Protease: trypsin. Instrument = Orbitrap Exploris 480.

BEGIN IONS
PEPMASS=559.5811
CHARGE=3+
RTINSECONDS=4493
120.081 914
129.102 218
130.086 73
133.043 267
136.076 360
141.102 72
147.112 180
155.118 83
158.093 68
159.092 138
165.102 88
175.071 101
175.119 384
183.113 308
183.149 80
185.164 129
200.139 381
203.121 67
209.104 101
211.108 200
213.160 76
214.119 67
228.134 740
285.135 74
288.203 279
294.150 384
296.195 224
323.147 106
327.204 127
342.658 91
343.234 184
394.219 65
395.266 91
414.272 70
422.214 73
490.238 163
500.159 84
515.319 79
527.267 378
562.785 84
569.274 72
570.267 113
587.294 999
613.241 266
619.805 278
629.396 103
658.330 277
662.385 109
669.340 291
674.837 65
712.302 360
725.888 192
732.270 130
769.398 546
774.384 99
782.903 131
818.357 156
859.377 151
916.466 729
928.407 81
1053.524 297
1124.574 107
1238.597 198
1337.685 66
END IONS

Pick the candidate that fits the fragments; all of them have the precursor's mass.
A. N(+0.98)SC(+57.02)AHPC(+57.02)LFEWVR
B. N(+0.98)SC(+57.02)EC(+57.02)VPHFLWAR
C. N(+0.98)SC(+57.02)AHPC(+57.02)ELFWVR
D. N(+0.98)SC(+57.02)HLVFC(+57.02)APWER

Answer D: N(+0.98)SC(+57.02)HLVFC(+57.02)APWER.

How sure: 0.98
Assignments: 175.12 (y1); 490.24 (y3); 587.29 (y4); 294.15 (y4++); 658.33 (y5); 818.36 (y6); 500.16 (b4); 613.24 (b5); 712.30 (b6); 859.38 (b7); 158.09 (y1-NH3); 570.27 (y4-NH3); 175.07 (a2); 120.08 (imm F); 133.04 (imm C(cam)); 159.09 (imm W)